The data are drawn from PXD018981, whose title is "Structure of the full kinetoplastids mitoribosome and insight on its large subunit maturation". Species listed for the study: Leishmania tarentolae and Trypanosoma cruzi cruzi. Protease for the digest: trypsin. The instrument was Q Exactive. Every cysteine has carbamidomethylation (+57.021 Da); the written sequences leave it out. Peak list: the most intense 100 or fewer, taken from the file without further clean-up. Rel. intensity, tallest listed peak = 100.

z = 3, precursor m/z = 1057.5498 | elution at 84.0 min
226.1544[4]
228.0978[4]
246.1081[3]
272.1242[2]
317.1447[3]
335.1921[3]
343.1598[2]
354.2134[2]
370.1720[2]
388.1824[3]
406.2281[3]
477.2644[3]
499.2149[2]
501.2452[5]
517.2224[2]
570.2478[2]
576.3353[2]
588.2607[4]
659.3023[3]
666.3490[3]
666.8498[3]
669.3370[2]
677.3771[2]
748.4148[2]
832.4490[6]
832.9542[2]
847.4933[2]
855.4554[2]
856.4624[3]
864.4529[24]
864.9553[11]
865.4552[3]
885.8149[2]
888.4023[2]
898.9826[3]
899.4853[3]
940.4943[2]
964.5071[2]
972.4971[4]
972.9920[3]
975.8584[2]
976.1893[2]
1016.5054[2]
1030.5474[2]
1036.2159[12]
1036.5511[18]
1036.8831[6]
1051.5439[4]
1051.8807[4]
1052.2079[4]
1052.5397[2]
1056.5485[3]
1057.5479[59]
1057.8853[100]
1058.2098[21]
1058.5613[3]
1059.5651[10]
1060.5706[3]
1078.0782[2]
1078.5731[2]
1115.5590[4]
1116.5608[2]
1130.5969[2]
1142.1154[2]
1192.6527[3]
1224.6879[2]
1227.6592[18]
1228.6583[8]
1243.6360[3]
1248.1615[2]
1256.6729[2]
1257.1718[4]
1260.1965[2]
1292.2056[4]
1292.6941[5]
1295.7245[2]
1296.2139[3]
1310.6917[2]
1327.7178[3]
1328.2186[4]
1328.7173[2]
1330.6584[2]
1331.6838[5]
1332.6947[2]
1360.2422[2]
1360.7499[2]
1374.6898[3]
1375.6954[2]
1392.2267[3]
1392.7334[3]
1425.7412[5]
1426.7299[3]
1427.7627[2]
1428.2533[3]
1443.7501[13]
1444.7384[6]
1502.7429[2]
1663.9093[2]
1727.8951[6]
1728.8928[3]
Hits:
1) SSAAAEAAQTKVQSIPKQM[Oxidation]PAPDVATVAATSK, high, 99%
PTMs: oxidation on M19; Chemical formula: C134H228N38O48S; Calculated mass: 3169.6289 Da; Share of listed intensity explained: 87%; Bonds covered: 25 of 31; Order taken from the database: S1-A3, P16-K17, P22-D23, T30-K32
Labelled peaks: 1057.89 [precursor 3+ 13C], 1057.55 [precursor 3+], 864.45 [y17 2+], 1036.55 [precursor-CH4SO 3+ 13C], 1227.66 [y13], 1443.75 [b15], 1036.22 [precursor-CH4SO 3+], 864.96 [y17 2+ 13C], 1059.57 [y11], 1228.66 [y13 13C], 832.45 [y17-CH4SO 2+], 1036.88 [precursor-CH4SO 3+ 13C2], 1727.90 [y17], 1425.74 [b15-H2O], 501.25 [internal PKQM[Oxidation]], 972.50 [b19 2+], 1292.21 [y25 2+], 1051.88 [precursor-H2O 3+ 13C], 1115.56 [b12], 226.15 [internal PK], 1051.54 [precursor-H2O 3+], 228.10 [b3-H2O], 1328.22 [y26 2+ 13C], 588.26 [b7], 1257.17 [y24 2+ 13C], 1052.21 [precursor-H2O 3+ 13C2], 1728.89 [y17 13C], 865.46 [y17 2+ 13C2], 898.98 [b18 2+], 317.14 [b4], 659.30 [b8], 477.26 [y5], 1327.72 [y26 2+], 388.18 [b5], 246.11 [b3], 1374.69 [y14], 1192.65 [y23 2+], 1392.73 [y27 2+ 13C], 1428.25 [y28 2+ 13C], 1392.23 [y27 2+], 972.99 [b19 2+ 13C], 335.19 [y3], 899.49 [b18 2+ 13C], 406.23 [y4], 1243.64 [b13], 1060.57 [y11 13C], 570.25 [b7-H2O], 1360.24 [y27-CH4SO 2+], 1427.76 [y28 2+], 677.38 [y7], 1248.16 [y24-NH3 2+], 343.16 [internal AAAE], 517.22 [b6], 1663.91 [y17-CH4SO], 1310.69 [y14-CH4SO], 1130.60 [y12], 370.17 [b5-H2O], 1256.67 [y24 2+], 832.95 [y17-CH4SO 2+ 13C], 669.34 [internal PKQM[Oxidation]PA], 1142.12 [y22 2+], 855.46 [y17-H2O 2+], 964.51 [y19 2+], 499.21 [b6-H2O], 1330.66 [b14], 847.49 [y9], 1360.75 [y27-CH4SO 2+ 13C], 1078.08 [y21 2+], 1078.57 [y21 2+ 13C], 1260.20 [y25-CH4SO 2+], 354.21 [internal PKQ], 1052.54 [precursor-H2O 3+ 13C3], 1328.72 [y26 2+ 13C2], 888.40 [b10], 1375.70 [y14 13C], 1502.74 [y15], 1016.51 [b11], 272.12 [internal AAE], 576.34 [y6], 1116.56 [b12 13C], 748.41 [y8]